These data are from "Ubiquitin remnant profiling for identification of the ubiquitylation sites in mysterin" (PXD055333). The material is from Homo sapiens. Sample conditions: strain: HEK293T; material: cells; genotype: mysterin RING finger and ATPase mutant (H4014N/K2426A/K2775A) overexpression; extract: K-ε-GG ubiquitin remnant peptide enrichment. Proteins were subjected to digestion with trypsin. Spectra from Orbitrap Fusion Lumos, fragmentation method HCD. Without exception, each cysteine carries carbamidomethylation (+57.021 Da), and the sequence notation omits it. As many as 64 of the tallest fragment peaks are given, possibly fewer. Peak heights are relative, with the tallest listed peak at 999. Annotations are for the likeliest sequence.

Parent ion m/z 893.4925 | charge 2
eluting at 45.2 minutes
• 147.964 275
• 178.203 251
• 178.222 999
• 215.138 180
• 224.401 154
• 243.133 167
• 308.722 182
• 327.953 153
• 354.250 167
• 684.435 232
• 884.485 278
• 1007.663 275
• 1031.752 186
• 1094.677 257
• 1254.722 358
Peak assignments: a2 = 215.14; b2 = 243.13; y3-H2O = 354.25; y6 = 684.44; precursor-H2O^2 = 884.49; y9 = 1007.66; y10 = 1094.68; y11 = 1254.72
Peptide matches:
#1 ELTSTCSPIISKPKPK, probable, 90%
PTMs: only the fixed ones
Elemental formula: C78H136N20O25S
Precursor error: -0.1 ppm
Matched intensity: 47%
Bonds covered: 5 of 15
Protein match: Heat shock 70 kDa protein 4 (HSPA4, P34932)
Taxon: Homo sapiens
Measured neutral mass: 1784.970 Da
Order not shown by the fragments: E1-L2, T3-T5, P8-I10, S11-K16